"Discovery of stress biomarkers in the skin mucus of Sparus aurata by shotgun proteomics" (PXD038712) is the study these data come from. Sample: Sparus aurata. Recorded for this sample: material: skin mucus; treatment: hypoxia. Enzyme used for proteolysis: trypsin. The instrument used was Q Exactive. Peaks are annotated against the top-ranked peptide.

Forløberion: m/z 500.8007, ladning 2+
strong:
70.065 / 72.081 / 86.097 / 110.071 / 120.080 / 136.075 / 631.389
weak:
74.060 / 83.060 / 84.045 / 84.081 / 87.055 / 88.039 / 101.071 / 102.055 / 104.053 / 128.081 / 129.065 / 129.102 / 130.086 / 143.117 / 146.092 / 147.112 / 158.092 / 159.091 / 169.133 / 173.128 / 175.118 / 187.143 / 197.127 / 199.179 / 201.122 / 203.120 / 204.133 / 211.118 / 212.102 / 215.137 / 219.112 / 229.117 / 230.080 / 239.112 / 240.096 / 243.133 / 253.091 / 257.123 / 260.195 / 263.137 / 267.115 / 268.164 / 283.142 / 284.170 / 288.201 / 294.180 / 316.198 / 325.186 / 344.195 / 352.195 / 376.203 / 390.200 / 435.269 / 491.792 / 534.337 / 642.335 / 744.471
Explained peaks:
mz,ion
175.118,y1
288.201,y2
435.269,y3
534.337,y4
631.389,y5
316.198,y5²⁺
744.471,y6
257.123,b2
158.092,y1-NH3
239.112,b2-H2O
240.096,b2-NH3
352.195,b3-H2O
101.071,a1
491.792,p-H2O²⁺
169.133,internal PV-CO
197.127,internal PV
344.195,internal PVF
70.065,immonium P
72.081,immonium V
84.045,immonium Q-NH3
86.097,immonium L/I
120.080,immonium F
Top hit: QQIPVFIR (near certain, 99%)
Precursor mass error: +0.3 ppm
Intensity explained: 55%
Cleavages seen: 6 of 7
Observed mass: 999.587 Da
Order not fixed by the main ion series: none